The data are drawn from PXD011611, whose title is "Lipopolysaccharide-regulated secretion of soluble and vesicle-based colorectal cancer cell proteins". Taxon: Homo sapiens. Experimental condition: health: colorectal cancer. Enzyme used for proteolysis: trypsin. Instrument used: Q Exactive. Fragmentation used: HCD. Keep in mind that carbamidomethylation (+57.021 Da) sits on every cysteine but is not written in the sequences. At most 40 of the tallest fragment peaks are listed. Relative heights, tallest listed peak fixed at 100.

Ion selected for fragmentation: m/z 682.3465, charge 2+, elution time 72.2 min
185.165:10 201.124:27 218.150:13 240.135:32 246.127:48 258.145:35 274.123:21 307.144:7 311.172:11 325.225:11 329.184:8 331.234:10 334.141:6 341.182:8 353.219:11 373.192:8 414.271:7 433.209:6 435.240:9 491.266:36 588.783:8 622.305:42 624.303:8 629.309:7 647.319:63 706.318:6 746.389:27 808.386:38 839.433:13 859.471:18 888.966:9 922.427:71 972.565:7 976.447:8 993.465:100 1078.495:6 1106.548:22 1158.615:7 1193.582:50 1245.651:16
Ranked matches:
- GISLANWMCLAK (high, 99%)
Modified residues: only the fixed ones
Calculated monoisotopic mass: 1362.6788 Da
Error: -0.3 ppm
Intensity explained: 67%
Cleavages seen: 9 of 11
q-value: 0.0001
Ions assigned: {"y8": 993.465, "y7": 922.427, "y10": 1193.582, "internal CL-CO": 246.127, "y5": 622.305, "y6": 808.386, "y4": 491.266, "b3": 258.145, "b3-H2O": 240.135, "y2-NH3": 201.124, "y9": 1106.548, "internal CL": 274.123, "y2": 218.150, "b4-H2O": 353.219, "y3": 331.234, "y8-NH3": 976.447, "y10-NH3 2+": 588.783}